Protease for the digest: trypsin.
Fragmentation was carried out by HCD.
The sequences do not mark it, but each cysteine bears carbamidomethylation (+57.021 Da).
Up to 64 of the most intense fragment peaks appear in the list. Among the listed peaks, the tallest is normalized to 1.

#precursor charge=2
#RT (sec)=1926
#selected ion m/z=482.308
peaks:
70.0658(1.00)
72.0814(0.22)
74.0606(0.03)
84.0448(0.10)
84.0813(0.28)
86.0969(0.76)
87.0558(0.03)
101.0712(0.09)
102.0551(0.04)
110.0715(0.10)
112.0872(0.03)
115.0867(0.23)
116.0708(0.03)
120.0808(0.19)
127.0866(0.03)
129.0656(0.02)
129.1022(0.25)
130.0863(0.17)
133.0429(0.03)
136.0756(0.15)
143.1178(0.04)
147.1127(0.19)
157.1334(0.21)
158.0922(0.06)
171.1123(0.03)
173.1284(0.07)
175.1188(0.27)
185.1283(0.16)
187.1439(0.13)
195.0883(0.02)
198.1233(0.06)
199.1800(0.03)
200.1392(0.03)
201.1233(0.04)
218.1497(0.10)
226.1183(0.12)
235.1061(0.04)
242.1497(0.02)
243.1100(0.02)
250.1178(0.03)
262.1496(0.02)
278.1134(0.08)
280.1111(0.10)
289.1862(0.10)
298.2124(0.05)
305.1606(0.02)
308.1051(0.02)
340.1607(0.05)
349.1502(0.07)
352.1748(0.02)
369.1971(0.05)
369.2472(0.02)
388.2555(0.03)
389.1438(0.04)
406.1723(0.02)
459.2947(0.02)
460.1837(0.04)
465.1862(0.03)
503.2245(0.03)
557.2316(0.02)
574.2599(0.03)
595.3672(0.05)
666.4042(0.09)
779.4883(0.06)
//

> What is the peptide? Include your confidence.
AIIAILGHR
Confidence in the match: 99%

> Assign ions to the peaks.
175.1188 → y1
369.1971 → y3
595.3672 → y5
666.4042 → y6
779.4883 → y7
185.1283 → b2
298.2124 → b3
369.2472 → b4
158.0922 → y1-NH3
352.1748 → y3-NH3
157.1334 → a2
86.0969 → immonium L/I
110.0715 → immonium H
112.0872 → immonium R-NH3

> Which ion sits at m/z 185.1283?
The identity of the m/z 185.1283 peak is b2: the first 2 residues (AI), charge 1+.

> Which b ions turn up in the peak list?
b2, b3 and b4.